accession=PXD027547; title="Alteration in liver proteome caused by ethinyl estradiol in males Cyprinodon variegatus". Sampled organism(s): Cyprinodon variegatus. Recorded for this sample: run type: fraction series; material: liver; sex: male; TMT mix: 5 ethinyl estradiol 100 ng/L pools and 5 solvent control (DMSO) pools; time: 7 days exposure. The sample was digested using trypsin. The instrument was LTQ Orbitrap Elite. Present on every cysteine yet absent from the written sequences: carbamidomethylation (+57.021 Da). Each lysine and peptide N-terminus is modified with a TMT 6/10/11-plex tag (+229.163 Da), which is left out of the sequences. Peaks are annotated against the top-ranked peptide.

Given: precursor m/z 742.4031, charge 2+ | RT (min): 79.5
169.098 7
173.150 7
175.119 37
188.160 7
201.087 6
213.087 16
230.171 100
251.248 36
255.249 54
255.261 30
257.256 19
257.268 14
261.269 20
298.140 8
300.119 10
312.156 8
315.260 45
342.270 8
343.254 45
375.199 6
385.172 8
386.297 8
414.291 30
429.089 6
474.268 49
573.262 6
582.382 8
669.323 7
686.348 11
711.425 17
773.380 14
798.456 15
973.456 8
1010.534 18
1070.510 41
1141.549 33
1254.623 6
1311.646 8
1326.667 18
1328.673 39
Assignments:
- internal-AP, 169.098
- y1, 175.119
- internal-AE, 201.087
- internal-PD, 213.087
- tag ion, 230.171
- internal-PAE, 298.140
- internal-SPD, 300.119
- internal-PDV, 312.156
- a1, 315.260
- b1, 343.254
- y3, 375.199
- internal-PAES, 385.172
- a2, 386.297
- b2, 414.291
- y4, 474.268
- b4, 582.382
- y6-NH3, 669.323
- y6, 686.348
- b5, 711.425
- y7, 773.380
- b6, 798.456
- y9, 973.456
- b8, 1010.534
- y10, 1070.510
- y11, 1141.549
Peptide call: IAPAESPDVAER [0.99]
PTMs: only the fixed ones
Precursor mass error: +2.4 ppm
Explained intensity: 67%
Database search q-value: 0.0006
Precursor neutral mass: 1482.792 Da
Stretches of unproven order: P7-D8, A10-E11